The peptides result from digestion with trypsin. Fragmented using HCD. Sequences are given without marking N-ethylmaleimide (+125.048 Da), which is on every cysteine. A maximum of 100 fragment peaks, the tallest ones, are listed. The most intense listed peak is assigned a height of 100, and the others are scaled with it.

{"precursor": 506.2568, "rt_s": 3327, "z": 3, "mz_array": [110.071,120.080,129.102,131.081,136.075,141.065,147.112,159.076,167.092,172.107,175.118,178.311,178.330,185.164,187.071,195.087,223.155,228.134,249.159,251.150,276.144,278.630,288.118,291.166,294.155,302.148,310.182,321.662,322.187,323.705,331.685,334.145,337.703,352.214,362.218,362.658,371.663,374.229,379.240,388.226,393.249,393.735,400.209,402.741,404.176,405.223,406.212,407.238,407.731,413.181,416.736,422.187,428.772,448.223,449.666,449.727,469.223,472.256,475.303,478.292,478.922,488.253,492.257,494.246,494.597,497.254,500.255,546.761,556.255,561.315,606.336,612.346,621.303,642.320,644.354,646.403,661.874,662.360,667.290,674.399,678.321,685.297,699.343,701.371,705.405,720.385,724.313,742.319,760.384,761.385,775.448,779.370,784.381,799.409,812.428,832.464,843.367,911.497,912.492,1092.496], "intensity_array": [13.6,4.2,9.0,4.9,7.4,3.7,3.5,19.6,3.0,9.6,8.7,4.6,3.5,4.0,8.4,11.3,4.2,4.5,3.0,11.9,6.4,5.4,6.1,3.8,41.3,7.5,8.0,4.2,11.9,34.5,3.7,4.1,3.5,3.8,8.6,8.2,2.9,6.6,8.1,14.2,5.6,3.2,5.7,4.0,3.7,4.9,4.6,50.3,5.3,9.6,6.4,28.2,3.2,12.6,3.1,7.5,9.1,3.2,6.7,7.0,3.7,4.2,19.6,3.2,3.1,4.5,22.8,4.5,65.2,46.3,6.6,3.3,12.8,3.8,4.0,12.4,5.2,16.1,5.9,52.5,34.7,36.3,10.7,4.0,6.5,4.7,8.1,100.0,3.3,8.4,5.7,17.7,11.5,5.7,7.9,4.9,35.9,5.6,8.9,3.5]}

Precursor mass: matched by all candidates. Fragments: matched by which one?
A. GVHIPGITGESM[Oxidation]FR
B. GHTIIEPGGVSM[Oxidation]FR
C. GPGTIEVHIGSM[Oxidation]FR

A.

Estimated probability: 99%
Fragment matches:
742.319,y6
556.255,y4
674.399,b7
407.238,b4
561.315,b6
294.155,b3
685.297,y5
843.367,y7
678.321,y6-CH4SO
422.187,y7^2+
500.255,precursor-H2O^3+
159.076,int TG
492.257,y4-CH4SO
779.370,y7-CH4SO
388.226,b8^2+
110.071,Imm-H
621.303,y5-CH4SO
646.403,a7
251.150,int HI
322.187,y2
413.181,y7-H2O^2+
469.223,y3
129.102,a2
175.118,y1
187.071,int GE
362.658,y6-H2O^2+
724.313,y6-H2O
276.144,b3-H2O
416.736,b9^2+
288.118,int TGE
667.290,y5-H2O
775.448,b8
278.630,y4^2+
407.731,b9-H2O^2+
131.081,int TG-CO
405.223,y3-CH4SO
832.464,b9
546.761,y10-H2O^2+
120.080,Imm-F
223.155,int HI-CO
334.145,y5-H2O^2+
141.065,int TG-H2O
337.703,b7^2+
472.256,b10-H2O^2+
371.663,y6^2+